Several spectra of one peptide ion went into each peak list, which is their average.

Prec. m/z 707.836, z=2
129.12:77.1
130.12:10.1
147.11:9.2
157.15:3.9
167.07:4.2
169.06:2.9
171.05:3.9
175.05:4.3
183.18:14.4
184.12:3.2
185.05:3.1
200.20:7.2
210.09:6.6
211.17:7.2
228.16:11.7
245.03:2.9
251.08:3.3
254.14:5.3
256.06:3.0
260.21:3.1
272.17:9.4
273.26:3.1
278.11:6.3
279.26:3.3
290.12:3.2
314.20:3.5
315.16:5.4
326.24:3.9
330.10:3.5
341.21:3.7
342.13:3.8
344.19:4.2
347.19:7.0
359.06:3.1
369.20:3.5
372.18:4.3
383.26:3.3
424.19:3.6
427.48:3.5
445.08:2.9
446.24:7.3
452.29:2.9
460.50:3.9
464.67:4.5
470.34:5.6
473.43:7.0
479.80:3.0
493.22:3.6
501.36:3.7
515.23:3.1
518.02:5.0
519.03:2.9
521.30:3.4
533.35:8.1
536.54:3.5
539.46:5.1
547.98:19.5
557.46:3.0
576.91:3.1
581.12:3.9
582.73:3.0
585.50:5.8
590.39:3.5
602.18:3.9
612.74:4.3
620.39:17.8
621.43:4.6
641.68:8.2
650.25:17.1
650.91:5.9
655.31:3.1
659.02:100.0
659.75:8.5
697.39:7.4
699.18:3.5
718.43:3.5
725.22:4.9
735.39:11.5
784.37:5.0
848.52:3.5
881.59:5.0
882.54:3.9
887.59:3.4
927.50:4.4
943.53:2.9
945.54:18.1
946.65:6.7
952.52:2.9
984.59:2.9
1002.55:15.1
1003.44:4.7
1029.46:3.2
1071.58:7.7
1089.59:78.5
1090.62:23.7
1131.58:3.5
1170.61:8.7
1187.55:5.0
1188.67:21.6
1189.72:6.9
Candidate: KVSGPLDSSVS[+79.9663]MK 0.80; alternatively KVSGPLDSS[+79.9663]VSMK 0.20
The site of the modification is ambiguous.
Identified fragments for the first candidate: y1-H2O at 129.12, y1 at 147.11, a2 at 200.20, b2-H2O at 210.09, b2-NH3 at 211.17, b2 at 228.16, y2 at 278.11, b3 at 315.16, a4 at 344.19, y3-H3PO4 at 347.19, b4 at 372.18, y3 at 445.08, y4-H3PO4 at 446.24, b5-NH3 at 452.29, y5-H3PO4 at 533.35, y6-H3PO4 at 620.39, y6-H3PO4 isotope at 621.43, parent-H3PO4²⁺ at 659.02, b7 at 697.39, y6 at 718.43, y7-H3PO4 at 735.39, b8 at 784.37, y8-H3PO4 at 848.52, y9-H3PO4 at 945.54, y9-H3PO4 isotope at 946.65, b10-H2O at 952.52, y10-H3PO4 at 1002.55, y10-H3PO4 isotope at 1003.44, y11-H3PO4 at 1089.59, y11-H3PO4 isotope at 1090.62, b12-H3PO4 at 1170.61, y11 at 1187.55, y12-H3PO4 at 1188.67, y12-H3PO4 isotope at 1189.72

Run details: The sample was sourced from Zea mays. Fragmentation type: HCD. Fragment masses are of low resolution, good to about 0.5 m/z.